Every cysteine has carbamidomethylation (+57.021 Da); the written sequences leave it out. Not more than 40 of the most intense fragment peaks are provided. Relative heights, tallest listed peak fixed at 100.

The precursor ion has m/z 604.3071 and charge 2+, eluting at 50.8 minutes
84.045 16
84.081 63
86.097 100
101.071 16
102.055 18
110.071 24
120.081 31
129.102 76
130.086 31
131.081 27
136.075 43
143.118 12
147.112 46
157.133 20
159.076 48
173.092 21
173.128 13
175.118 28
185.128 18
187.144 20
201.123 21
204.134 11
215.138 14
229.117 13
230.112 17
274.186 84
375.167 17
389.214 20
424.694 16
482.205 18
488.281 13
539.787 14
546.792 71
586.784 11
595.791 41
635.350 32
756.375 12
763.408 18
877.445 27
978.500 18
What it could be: {"SAATNQFVDVR": 0.99}
Modifications: none | Error: +0.3 ppm | Intensity explained: 38% | Bonds covered: 9 of 10 | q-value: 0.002 | Residues the ladder does not order: S1-A2
Fragment assignments:
- Imm-Q-NH3, 84.045
- Imm-Q, 101.071
- Imm-F, 120.081
- a2, 131.081
- b2, 159.076
- y1, 175.118
- b3, 230.112
- y2, 274.186
- y3, 389.214
- y4, 488.281
- prec-NH3^2, 595.791
- y5, 635.350
- y6, 763.408
- y7, 877.445
- y8, 978.500

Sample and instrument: The sample: organism: Homo sapiens; material: dental calculus (archaeological). Protease used: trypsin. The spectra come from Q Exactive Plus, and fragmentation was by HCD.